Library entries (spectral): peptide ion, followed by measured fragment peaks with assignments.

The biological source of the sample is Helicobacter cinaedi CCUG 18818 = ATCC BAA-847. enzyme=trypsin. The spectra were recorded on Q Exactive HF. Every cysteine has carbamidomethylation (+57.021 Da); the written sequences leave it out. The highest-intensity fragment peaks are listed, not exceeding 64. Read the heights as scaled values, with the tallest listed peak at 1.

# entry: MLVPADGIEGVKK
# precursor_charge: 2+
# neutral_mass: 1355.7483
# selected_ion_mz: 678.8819
m/e,Int.,ion
1013.563,1.00,y10
245.132,0.93,b2
217.137,0.91,a2
507.285,0.46,y10 2+
129.102,0.22,y1-H2O
916.510,0.19,y9
730.450,0.19,y7
845.473,0.17,y8
187.144,0.16,
739.361,0.12,
344.201,0.10,b3
431.298,0.09,y4
886.440,0.09,
147.113,0.09,y1
284.123,0.09,int(PAD)
1112.627,0.09,y11
172.116,0.08,
560.340,0.08,y5
446.221,0.08,
141.102,0.07,int(PA-CO)
640.296,0.07,
275.207,0.07,y2
867.462,0.07,
169.097,0.07,int(PA)
711.366,0.07,
1077.500,0.06,
556.820,0.06,y11 2+
583.272,0.06,int(PADGIE)
885.467,0.06,
215.139,0.06,
614.289,0.06,
183.149,0.05,
1041.505,0.05,
940.437,0.05,
995.556,0.05,y10-H2O
426.236,0.05,
143.118,0.05,int(GI-CO)
130.087,0.05,y1-NH3
977.528,0.05,
104.053,0.04,M immonium
454.232,0.04,int(PADGI)
234.144,0.04,
341.146,0.04,int(PADG)
775.366,0.04,
304.028,0.04,
521.261,0.04,
213.633,0.03,
758.342,0.03,
1142.499,0.03,
498.280,0.03,y10-H2O 2+
1006.468,0.03,
211.144,0.03,
171.113,0.03,int(GI)
199.072,0.03,
463.245,0.03,
1141.495,0.03,
868.443,0.03,
217.084,0.03,
1076.512,0.03,
136.075,0.02,
869.407,0.02,
112.613,0.02,
197.129,0.02,int(VP)
875.424,0.02,
END
Est. probability: 0.99

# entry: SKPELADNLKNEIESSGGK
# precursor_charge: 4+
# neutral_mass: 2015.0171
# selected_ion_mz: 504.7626
m/e,Int.,ion
129.102,1.00,y1-H2O
435.221,0.53,y5
187.144,0.53,
564.262,0.36,y6
110.072,0.29,
147.113,0.24,y1
348.188,0.24,y4
261.156,0.23,y3
216.134,0.20,b2
644.322,0.18,
546.252,0.18,y6-H2O
136.076,0.17,
793.369,0.16,
130.086,0.15,y1-NH3
227.102,0.13,
204.135,0.12,y2
216.099,0.12,
215.139,0.12,
102.056,0.11,E immonium
729.382,0.11,
665.321,0.10,
175.120,0.10,
340.188,0.10,int(PEL)
776.352,0.09,
186.124,0.09,y2-H2O
670.351,0.09,b12 2+
677.347,0.09,y7
1124.552,0.09,
448.557,0.09,
700.858,0.08,
712.355,0.08,
199.108,0.08,b2-NH3
199.072,0.08,
968.496,0.08,b9
920.431,0.07,y9
120.081,0.07,
198.125,0.07,b2-H2O
873.476,0.07,
627.343,0.07,
526.250,0.07,int(PELAD)
199.181,0.07,
101.071,0.07,
197.129,0.06,
490.283,0.06,
129.066,0.06,
562.785,0.06,
171.077,0.06,
753.377,0.06,
442.229,0.06,b4
143.118,0.06,
304.027,0.05,
244.094,0.05,
745.420,0.05,
230.077,0.05,
467.565,0.05,
601.320,0.05,
388.117,0.05,
1031.544,0.05,
855.425,0.05,b8
416.298,0.05,
240.135,0.05,
251.150,0.05,
775.363,0.05,
417.207,0.04,y5-H2O
END
Est. probability: 0.99

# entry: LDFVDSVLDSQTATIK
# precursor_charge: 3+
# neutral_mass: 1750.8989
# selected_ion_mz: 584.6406
m/e,Int.,ion
863.446,1.00,y8
120.081,0.90,F immonium
229.118,0.64,b2
748.415,0.57,y7
533.327,0.45,y5
976.529,0.44,y9
376.186,0.41,b3
201.123,0.35,a2
361.243,0.35,y3
284.123,0.34,int(VDS-H2O)
147.113,0.32,y1
362.169,0.32,int(DFV)
432.283,0.28,y4
219.149,0.27,int(FV-CO)
304.000,0.26,
845.436,0.25,y8-H2O
677.312,0.23,b6
661.388,0.23,y6
183.113,0.23,
129.102,0.21,y1-H2O
644.353,0.20,y6-NH3
659.305,0.19,b6-H2O
130.086,0.19,y1-NH3
367.075,0.19,
247.144,0.19,int(FV)
263.103,0.18,int(DF)
235.107,0.18,int(DF-CO)
958.515,0.18,y9-H2O
431.188,0.18,
260.197,0.17,y2
302.135,0.16,int(VDS)
256.130,0.15,
203.067,0.15,int(DS)
475.258,0.15,b4
846.422,0.15,y8-NH3
586.245,0.15,
304.044,0.14,
397.208,0.14,
758.371,0.14,b7-H2O
216.098,0.13,int(SQ)
730.407,0.12,y7-H2O
699.331,0.12,
187.108,0.12,int(SV)
530.250,0.11,
590.286,0.11,b5
136.075,0.11,
415.220,0.11,int(DSVL)
477.196,0.10,int(DFVD)
430.237,0.10,
230.117,0.10,
447.260,0.10,a4
568.237,0.09,
512.234,0.09,
101.071,0.09,Q immonium
564.225,0.08,
175.073,0.08,int(DS-CO)
544.272,0.08,
776.379,0.08,b7
604.250,0.08,
200.141,0.08,
631.317,0.08,
546.214,0.08,
611.298,0.08,
301.188,0.08,
END
Est. probability: 0.99